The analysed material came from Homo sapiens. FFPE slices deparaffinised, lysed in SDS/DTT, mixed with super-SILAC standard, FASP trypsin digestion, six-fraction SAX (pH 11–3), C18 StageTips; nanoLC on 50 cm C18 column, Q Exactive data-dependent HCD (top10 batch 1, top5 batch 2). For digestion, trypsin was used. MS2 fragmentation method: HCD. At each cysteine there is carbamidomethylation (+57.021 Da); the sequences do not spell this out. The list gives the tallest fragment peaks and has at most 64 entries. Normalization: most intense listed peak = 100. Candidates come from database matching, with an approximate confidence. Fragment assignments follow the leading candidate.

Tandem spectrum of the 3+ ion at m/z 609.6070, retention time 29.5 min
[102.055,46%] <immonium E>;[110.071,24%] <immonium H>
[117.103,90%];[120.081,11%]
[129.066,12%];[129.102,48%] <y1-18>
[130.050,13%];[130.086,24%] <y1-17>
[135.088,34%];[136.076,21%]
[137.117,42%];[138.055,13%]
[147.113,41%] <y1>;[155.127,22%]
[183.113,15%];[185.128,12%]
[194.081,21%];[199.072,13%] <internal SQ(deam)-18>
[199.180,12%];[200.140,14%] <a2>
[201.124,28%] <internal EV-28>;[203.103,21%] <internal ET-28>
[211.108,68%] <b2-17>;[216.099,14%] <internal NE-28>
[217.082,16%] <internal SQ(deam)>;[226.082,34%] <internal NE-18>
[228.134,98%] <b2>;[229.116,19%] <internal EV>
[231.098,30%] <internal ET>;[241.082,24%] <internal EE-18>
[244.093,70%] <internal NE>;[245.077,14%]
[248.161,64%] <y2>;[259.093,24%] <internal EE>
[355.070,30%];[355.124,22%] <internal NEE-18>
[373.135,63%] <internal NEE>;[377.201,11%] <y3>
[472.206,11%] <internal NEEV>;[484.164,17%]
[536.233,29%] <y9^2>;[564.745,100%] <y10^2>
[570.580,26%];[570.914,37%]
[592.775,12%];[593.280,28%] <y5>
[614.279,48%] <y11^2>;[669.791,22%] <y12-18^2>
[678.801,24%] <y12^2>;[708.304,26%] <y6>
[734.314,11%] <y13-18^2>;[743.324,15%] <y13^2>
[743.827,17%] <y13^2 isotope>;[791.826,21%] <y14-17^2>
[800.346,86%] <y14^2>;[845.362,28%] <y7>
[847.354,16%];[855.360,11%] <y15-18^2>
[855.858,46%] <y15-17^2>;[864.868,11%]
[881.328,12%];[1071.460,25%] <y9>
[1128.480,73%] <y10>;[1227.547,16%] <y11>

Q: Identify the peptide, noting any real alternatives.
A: VQNEEVGPEHDSQ(deam)ETK
Reliability: 0.99

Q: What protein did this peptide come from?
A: CapZ-interacting protein (RCSD1, Q6JBY9), residues 322 to 337.

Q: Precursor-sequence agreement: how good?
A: The calculated value is m/z 609.6061, and the resulting error is +1.4 ppm.